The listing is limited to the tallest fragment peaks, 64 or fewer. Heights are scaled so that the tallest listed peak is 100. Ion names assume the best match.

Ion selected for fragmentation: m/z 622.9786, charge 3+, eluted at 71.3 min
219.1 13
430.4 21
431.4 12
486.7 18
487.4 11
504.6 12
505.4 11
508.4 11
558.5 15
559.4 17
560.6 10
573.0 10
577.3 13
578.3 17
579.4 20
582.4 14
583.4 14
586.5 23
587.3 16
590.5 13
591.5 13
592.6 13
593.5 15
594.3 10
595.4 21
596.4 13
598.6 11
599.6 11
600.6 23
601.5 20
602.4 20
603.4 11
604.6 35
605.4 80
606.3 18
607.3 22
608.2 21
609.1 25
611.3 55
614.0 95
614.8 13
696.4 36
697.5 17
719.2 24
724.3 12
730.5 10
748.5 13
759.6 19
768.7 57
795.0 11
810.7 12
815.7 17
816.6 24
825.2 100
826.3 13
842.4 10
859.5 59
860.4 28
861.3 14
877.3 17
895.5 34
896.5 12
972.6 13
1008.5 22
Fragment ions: y14++ 825.2; y7 859.5; y13++ 768.7; y10++ 611.3; y6 696.4; b8 895.5; y7 isotope 860.4; b10++ 586.5; b9 1008.5; y7++ 430.4; y8++ 486.7; y6 isotope 697.5; y5 582.4; b7 748.5; b2 219.1; y8 972.6; b8 isotope 896.5; b14++ 810.7; b7-H2O 730.5
Ranked matches:
* AFIVTDTFLYNNGYTK (prob. 99%)
PTMs: none | Elemental formula: C88H127N19O26 | Protein match: Aldehyde-alcohol dehydrogenase (adhE1, Q184F6) | Neutral mass: 1865.914 Da | Residues whose order the peaks leave open: A1-F2, V4-D6, N12-Y14, T15-K16

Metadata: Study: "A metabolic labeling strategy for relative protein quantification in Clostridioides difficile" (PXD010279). Sample origin: Clostridioides difficile 630. Recorded for this sample: strain: 630Δerm; material: cells; extract: cytosolic protein fraction; medium: brain heart infusion (BHI) complex medium; time: early stationary phase; internal standard: 15N-labelled cells grown on 15N-CDCM. Protease used: trypsin. Acquisition: CID on LTQ Orbitrap Velos. The fragment scans are low resolution (about ±0.5 m/z).